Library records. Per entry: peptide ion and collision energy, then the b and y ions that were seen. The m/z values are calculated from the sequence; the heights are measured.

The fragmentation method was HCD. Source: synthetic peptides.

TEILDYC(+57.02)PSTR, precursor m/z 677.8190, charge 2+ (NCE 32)
175.119 3 y1
231.098 100 b2
276.167 1 y2
310.645 1 y5^2+
344.182 28 b3
363.199 1 y3
392.176 2 y6^2+
457.266 2 b4
460.251 24 y4
506.232 1 y8^2+
562.774 1 y9^2+
572.293 2 b5
620.282 21 y5
735.356 1 b6
783.345 41 y6
898.372 59 y7
1011.456 52 y8
1124.541 21 y9
1253.583 1 y10

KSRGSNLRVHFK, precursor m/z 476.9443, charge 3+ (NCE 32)
147.113 32 y1
294.181 21 y2
450.262 17 b8^2+
499.796 7 b9^2+
568.326 100 b10^2+
641.860 30 b11^2+
650.865 61 y11^2+

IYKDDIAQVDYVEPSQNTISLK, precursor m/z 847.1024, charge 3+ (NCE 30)
147.113 10 y1
260.197 4 y2
277.155 5 b2
347.229 15 y3
460.313 5 y4
474.245 9 b8^2+
494.277 42 y9^2+
520.277 2 b4
558.798 2 y10^2+
561.361 5 y5
581.293 18 b10^2+
608.333 2 y11^2+
635.304 9 b5
662.825 2 b11^2+
675.404 11 y6
747.378 2 y13^2+
748.388 14 b6
803.462 7 y7
819.425 13 b7
890.494 14 y8
947.483 15 b8
987.547 100 y9
1046.552 6 b9
1116.589 31 y10
1161.579 24 b10
1215.658 11 y11
1324.642 10 b11
1378.721 3 y12
1493.748 5 y13
1552.753 5 b13

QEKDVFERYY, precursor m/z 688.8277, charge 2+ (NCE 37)
182.081 16 y1
258.108 6 b2
345.145 10 y2
501.246 34 y3
560.277 6 y8^2+
598.291 12 b9^2+
630.288 30 y4
777.357 89 y5
876.410 98 b7
876.425 98 y6
991.452 100 y7
1119.547 53 y8
1248.589 11 y9

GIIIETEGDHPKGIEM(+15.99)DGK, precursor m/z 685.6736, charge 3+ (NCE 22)
171.113 11 b2
204.134 4 y2
284.197 29 b3
397.281 6 b4
495.750 6 y9^2+
526.324 4 b5
564.279 3 y10^2+
621.793 1 y11^2+
627.371 2 b6
650.304 11 y12^2+
714.825 11 y13^2+
765.345 45 y7
765.349 45 y14^2+
829.870 88 y15^2+
886.412 100 y16^2+
926.443 8 b17^2+
942.954 38 y17^2+
1065.521 1 b10

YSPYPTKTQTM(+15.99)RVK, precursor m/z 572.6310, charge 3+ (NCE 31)
147.113 1 y1
251.103 13 b2
348.155 1 b3
402.282 1 y3
440.239 1 y7^2+
504.287 2 y8^2+
549.318 1 y4
554.811 2 y9^2+
603.337 100 y10^2+
650.365 1 y5
684.869 14 y11^2+
733.395 39 y12^2+
776.911 6 y13^2+
778.424 1 y6
879.472 2 y7
1007.567 1 y8
1108.614 1 y9
1205.667 2 y10

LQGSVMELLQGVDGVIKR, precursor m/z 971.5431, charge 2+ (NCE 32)
175.119 16 y1
242.150 19 b2
299.171 6 b3
303.214 6 y2
386.203 4 b4
416.298 6 y3
485.272 2 b5
486.285 1 y9^2+
572.388 34 y5
616.312 1 b6
663.891 1 y12^2+
687.415 11 y6
729.411 4 y13^2+
745.355 5 b7
778.945 2 y14^2+
786.483 5 y7
822.461 2 y15^2+
843.505 37 y8
850.972 11 y16^2+
858.439 6 b8
915.001 4 y17^2+
971.563 100 y9
1084.647 30 y10
1099.582 3 b10
1156.603 1 b11
1197.731 19 y11
1326.774 15 y12
1370.698 2 b13
1457.814 20 y13
1556.883 4 y14
1643.915 2 y15
1700.936 8 y16